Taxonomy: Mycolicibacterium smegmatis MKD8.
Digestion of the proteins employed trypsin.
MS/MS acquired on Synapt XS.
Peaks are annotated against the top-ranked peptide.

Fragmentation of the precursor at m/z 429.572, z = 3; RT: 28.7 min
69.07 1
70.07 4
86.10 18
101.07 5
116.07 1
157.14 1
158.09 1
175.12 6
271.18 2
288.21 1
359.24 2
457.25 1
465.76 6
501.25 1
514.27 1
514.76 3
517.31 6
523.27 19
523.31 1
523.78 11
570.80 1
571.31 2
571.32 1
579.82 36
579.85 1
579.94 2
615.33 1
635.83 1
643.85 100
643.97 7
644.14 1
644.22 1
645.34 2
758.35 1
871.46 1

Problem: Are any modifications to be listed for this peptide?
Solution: None.

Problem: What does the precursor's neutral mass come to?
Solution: 1285.694 Da, which is the difference m/z − 1.00728 multiplied by 3.

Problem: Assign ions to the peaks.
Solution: 86.10 Imm-L/I; 101.07 a2; 158.09 y1-NH3; 175.12 y1; 271.18 y2-NH3; 288.21 y2; 359.24 y3; 457.25 y8-NH3++; 465.76 y8++; 514.27 y9-H2O++; 514.76 y9-NH3++; 517.31 y5; 523.27 y9++; 570.80 y10-H2O++; 571.31 y10-NH3++; 579.82 y10++; 615.33 y11++

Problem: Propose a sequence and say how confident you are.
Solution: GAIDREQSAAIR
Confidence: 99%
Alternatives: none in contention

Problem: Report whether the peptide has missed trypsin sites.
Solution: The sequence shows 1: after R5.

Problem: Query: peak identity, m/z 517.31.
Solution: The ion at m/z 517.31 is y5, corresponding to the last 5 residues (SAAIR), charge 1+.

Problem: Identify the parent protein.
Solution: Nucleoid-associated protein Lsr2 (D806_059710, A0A2U9PYK6), residues 75 to 86.